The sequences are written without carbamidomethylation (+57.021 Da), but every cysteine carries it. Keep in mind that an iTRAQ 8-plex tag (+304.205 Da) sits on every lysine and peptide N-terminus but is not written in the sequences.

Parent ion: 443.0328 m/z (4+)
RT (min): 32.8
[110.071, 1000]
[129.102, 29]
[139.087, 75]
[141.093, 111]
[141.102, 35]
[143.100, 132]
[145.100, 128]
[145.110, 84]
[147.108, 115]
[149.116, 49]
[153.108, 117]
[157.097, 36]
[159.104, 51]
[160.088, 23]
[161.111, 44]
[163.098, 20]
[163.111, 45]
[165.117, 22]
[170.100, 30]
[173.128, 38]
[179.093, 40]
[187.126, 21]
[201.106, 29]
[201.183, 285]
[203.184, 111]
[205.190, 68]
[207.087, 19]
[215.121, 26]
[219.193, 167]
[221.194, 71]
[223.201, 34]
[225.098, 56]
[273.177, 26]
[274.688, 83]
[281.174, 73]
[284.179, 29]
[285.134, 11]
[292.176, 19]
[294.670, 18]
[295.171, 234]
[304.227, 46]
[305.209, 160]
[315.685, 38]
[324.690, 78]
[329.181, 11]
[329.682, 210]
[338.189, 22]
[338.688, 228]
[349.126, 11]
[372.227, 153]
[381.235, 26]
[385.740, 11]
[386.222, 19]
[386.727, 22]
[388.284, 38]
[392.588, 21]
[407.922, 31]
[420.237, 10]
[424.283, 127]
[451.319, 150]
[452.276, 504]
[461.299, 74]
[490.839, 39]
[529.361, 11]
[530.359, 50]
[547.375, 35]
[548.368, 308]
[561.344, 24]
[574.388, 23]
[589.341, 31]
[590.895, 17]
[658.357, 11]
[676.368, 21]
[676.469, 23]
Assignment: FHSLKPK
Estimated probability: 0.99
Monoisotopic mass: 1768.1128 Da; Share of listed intensity explained: 54%; Bonds covered: 6 of 6; Precursor neutral mass: 1768.102 Da; Residues the ladder does not order: none
Fragment ions: y1 451.319 | y2 548.368 | y2(2+) 274.688 | y3(2+) 490.839 | y4(2+) 547.375 | y5(2+) 590.895 | b1 452.276 | b2 589.341 | b2(2+) 295.171 | b3 676.368 | b3(2+) 338.688 | b5(3+) 407.922 | y2-H2O 530.359 | b3-H2O 658.357 | b3-H2O(2+) 329.682 | b4-H2O(2+) 386.222 | a1 424.283 | a2 561.344 | int. HS-H2O 207.087 | int. HS 225.098 | imm H 110.071 | whole tag 305.209

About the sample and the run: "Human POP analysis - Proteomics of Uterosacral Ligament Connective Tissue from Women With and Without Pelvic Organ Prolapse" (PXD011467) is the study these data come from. Species sampled: Homo sapiens. Experimental condition: material: uterosacral ligament connective tissue. The digest was prepared with trypsin. The instrument was Q Exactive.